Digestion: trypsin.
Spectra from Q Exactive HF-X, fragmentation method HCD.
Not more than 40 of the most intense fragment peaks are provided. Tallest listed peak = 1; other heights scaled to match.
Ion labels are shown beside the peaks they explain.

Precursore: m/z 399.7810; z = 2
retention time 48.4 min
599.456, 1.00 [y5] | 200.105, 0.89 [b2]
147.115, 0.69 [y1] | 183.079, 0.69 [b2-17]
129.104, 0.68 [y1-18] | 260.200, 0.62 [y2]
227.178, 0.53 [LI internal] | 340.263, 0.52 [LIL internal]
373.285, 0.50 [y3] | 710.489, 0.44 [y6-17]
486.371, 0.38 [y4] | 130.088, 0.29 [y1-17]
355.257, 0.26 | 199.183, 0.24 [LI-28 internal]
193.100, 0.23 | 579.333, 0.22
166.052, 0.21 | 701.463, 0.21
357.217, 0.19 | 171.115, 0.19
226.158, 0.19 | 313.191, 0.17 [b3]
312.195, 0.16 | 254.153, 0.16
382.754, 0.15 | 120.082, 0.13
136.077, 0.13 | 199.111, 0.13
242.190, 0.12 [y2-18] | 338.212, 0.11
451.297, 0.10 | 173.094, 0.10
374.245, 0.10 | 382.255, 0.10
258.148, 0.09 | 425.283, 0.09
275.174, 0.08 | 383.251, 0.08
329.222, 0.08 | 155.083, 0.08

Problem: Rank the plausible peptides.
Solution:
- AQLILLK [very strong, 99%]